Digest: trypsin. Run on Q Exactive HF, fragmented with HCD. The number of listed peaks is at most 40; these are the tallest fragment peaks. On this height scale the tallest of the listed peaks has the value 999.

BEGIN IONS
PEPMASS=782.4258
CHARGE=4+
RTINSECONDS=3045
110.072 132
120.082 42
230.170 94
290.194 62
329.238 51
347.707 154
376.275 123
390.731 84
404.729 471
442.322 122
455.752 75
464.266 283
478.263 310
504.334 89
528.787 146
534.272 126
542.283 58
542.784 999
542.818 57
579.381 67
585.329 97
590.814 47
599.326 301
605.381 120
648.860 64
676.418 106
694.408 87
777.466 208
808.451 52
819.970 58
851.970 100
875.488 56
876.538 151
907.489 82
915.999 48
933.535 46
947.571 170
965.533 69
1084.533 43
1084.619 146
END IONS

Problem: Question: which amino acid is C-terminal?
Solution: K = lysine.

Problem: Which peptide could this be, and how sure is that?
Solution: [+229.1629]-VLHDNFEIVQGLM[+15.9949]TTVHAVTATQK[+229.1629]
Estimated confidence: fairly high
Alternatives: none

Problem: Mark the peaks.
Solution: [(376.275, "y(1)+"), (504.334, "y(2)+"), (605.381, "y(3)+"), (676.418, "y(4)+"), (777.466, "y(5)+"), (876.538, "y(6)+"), (947.571, "y(7)+"), (542.818, "y(8)++"), (851.970, "y(14)++"), (915.999, "y(15)++"), (965.533, "y(16)++"), (329.238, "b(1)+"), (442.322, "b(2)+"), (579.381, "b(3)+"), (290.194, "b(3)++"), (694.408, "b(4)+"), (347.707, "b(4)++"), (808.451, "b(5)+"), (404.729, "b(5)++"), (478.263, "b(6)++"), (542.784, "b(7)++"), (599.326, "b(8)++"), (648.860, "b(9)++"), (819.970, "y(14)-CH4SO++"), (907.489, "y(15)-NH3++"), (933.535, "y(16)-CH4SO++"), (534.272, "b(7)-NH3++"), (590.814, "b(8)-NH3++"), (110.072, "immonium H"), (120.082, "immonium F"), (230.170, "whole tag")]

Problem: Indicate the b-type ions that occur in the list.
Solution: b1, b2, b3, b4, b5, b6, b7, b8 and b9.

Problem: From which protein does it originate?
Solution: Glyceraldehyde-3-phosphate dehydrogenase (D7RF64), residues 160 to 183.